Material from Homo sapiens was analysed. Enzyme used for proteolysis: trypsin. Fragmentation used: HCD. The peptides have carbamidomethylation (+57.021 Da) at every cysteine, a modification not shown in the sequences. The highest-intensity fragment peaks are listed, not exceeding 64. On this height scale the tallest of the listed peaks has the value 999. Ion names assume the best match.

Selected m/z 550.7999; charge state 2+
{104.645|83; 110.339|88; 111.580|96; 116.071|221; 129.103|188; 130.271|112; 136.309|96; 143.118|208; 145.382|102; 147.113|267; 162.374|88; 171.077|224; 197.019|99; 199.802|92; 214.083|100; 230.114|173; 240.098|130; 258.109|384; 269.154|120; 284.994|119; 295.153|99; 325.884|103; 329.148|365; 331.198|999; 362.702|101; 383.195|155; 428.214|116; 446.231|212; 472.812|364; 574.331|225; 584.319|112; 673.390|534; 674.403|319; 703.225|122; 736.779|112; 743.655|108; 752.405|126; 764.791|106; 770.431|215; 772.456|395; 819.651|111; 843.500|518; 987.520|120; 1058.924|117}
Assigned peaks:
y1+ +K	147.113
y3+ +PS	331.198
y4+ +D	446.231
y6+ +VK	673.390
y7+ +V	772.456
y8+ +A	843.500
b2+ +[+42.0106]-TN	258.109
b3+ +A	329.148
b4+ +V	428.214
y1-H2O+	129.103
b2-H2O+	240.098
b7-H2O+	752.405
a1+	116.071
a2+	230.114
Peptide call: [+42.0106]-TNAVVKDPSK
Confidence: 99%
Modifications: acetylation on the N-terminus
Theoretical neutral mass: 1099.5873 Da
Error: -1.9 ppm
Share of listed intensity explained: 53%
Cleavages seen: 6 of 9
Source protein: Laminin subunit alpha-2 (LAMA2, P24043)
Position in protein: 2079-2088
Observed mass: 1099.585 Da
Order taken from the database: T1-N2, V5-K6, P8-S9